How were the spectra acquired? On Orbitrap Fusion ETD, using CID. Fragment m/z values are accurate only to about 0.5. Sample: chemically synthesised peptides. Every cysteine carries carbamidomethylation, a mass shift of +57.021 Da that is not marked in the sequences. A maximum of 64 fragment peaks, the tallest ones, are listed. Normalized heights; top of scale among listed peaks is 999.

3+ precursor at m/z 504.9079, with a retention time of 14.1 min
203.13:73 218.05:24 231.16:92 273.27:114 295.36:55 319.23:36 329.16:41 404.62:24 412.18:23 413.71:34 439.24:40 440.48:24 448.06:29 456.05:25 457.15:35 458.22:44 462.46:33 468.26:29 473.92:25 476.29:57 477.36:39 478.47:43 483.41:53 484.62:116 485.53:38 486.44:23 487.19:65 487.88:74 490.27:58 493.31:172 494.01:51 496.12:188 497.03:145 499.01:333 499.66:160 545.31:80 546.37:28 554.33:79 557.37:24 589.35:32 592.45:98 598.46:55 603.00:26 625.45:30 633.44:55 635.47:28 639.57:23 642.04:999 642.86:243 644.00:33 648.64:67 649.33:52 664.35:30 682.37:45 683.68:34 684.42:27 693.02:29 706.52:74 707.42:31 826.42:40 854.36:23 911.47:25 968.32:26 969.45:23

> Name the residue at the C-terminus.
That is lysine (K).

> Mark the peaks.
218.05 = y(2) +AK | 589.35 = y(5) +AHY | 968.32 = y(8) +YTD | 484.62 = y(8)²⁺ | 598.46 = y(10)²⁺ +AR | 642.04 = y(11)²⁺ +S | 706.52 = y(12)²⁺ +E | 231.16 = b(2) +TE | 545.31 = b(5) +SAR | 273.27 = b(5)²⁺ | 203.13 = a(2) | 499.01 = precursor-H2O³⁺ | 546.37 = b(5) 13C

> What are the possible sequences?
TESARYTDAHYAK [0.99]

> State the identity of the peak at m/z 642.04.
At m/z 642.04 the ion is y(11)²⁺, which denotes the last 11 residues (SARYTDAHYAK), charge 2+.

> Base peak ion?
At m/z 642.04 the ion is y(11)²⁺, which denotes the last 11 residues (SARYTDAHYAK), charge 2+.

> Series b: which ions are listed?
b2 and b5.